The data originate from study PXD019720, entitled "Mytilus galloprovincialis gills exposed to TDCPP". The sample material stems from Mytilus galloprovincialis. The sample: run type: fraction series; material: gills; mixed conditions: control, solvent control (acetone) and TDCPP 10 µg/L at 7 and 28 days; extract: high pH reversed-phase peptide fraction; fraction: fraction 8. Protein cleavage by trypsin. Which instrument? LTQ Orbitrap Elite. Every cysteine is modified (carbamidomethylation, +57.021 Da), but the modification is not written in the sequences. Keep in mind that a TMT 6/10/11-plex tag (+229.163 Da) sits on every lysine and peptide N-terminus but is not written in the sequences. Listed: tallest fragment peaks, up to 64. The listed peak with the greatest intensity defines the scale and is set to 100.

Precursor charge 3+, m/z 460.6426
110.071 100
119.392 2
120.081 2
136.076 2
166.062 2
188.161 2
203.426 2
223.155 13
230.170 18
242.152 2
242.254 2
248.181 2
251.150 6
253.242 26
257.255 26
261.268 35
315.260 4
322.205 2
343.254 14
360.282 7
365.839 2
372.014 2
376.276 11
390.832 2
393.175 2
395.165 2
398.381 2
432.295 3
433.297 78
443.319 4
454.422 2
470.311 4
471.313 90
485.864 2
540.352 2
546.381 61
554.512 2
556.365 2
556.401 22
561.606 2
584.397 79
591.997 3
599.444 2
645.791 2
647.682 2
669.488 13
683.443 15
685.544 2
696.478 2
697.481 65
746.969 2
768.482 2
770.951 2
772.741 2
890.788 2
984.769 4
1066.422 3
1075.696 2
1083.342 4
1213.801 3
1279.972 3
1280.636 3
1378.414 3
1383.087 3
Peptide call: LQLLHIGK (very high)
Mods: only the fixed ones
Molecular formula: C59[13C]8H116N14[15N]2O14
Theoretical neutral mass: 1378.9066 Da
Bonds covered: 7 of 7
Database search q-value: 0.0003
From protein: FERM domain-containing protein 8 (MGAL_10B063663, A0A8B6E5T3)
Protein positions: 221-228
What each peak is: 110.07 H immonium, 223.16 internal-LH-CO, 230.17 cleaved tag, 242.15 internal-QL, 251.15 internal-LH, 315.26 a1, 343.25 b1, 376.28 y1, 433.30 y2, 443.32 a2, 471.31 b2, 546.38 y3, 556.40 a3, 584.40 b3, 669.49 a4, 683.44 y4, 697.48 b4